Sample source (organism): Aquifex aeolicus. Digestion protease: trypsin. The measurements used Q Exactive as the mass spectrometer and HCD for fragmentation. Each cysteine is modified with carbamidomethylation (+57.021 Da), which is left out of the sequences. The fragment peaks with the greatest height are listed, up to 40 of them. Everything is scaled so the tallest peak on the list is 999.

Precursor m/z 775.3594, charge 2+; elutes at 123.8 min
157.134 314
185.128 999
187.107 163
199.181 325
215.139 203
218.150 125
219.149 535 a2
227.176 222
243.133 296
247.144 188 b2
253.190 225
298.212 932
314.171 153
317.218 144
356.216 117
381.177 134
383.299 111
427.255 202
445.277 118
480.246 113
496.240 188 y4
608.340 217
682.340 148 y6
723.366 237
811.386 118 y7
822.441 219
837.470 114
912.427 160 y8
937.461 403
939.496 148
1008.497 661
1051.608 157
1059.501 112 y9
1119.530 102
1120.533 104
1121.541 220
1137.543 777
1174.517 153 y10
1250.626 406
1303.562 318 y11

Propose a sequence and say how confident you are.
FVEDFTESVSFDK (0.99)
Probable co-eluting peptide: LALLEADVDYQVAK [z=2] - b2 185.128, y2 218.150, b3 298.212, y3 317.218, y4 445.277, y5 608.340, y6 723.366, y8 937.461, y9 1008.497, y10 1137.543, y11 1250.626